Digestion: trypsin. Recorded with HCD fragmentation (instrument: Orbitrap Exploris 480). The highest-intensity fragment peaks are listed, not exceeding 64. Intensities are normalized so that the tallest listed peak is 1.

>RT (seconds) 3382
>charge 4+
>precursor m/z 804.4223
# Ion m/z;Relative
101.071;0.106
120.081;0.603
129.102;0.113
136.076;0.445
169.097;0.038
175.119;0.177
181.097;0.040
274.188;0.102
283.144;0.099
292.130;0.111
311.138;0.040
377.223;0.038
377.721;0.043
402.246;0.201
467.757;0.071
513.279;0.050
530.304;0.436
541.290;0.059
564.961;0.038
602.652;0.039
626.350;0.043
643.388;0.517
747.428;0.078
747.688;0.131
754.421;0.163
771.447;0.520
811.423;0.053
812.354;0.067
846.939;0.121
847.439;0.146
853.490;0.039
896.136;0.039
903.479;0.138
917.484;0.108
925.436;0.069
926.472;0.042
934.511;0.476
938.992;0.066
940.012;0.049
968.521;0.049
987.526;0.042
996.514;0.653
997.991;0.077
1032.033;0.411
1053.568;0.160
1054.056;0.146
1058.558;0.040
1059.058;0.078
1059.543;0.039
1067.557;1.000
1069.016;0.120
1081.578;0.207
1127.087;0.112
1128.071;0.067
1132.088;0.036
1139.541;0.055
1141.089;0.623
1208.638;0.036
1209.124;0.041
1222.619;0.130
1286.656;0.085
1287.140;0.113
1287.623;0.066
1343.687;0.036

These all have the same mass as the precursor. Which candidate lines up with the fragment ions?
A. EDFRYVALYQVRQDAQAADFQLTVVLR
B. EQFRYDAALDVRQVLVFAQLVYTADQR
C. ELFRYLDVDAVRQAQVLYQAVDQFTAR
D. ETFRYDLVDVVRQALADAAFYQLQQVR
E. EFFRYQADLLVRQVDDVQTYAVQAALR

D
Per candidate, the matched b and y ions number 1 for A, 1 for B, 2 for C, 25 for D and 1 for E.

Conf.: very strong
Peak assignments: 101.07 (imm(Q)), 120.08 (imm(F)), 136.08 (imm(Y)), 175.12 (y1), 274.19 (y2), 283.14 (internal-FY-CO), 292.13 (internal-YQ), 311.14 (internal-FY), 402.25 (y3), 467.76 (y7^2), 513.28 (y4-NH3), 530.30 (y4), 541.29 (y8^2), 564.96 (b14^3), 602.65 (b15^3), 643.39 (y5), 754.42 (y6-NH3), 771.45 (y6), 811.42 (b13^2), 812.35 (b6), 846.94 (b14^2), 847.44 (b14^2 13C), 903.48 (b15^2), 917.48 (y7-NH3), 925.44 (b7), 934.51 (y7), 938.99 (b16^2), 996.51 (b17^2), 1032.03 (b18^2), 1058.56 (b19-H2O^2), 1059.06 (b19-H2O^2 13C), 1067.56 (b19^2), 1081.58 (y8), 1132.09 (b20-H2O^2), 1139.54 (b9), 1141.09 (b20^2), 1222.62 (b21^2), 1286.66 (b22^2)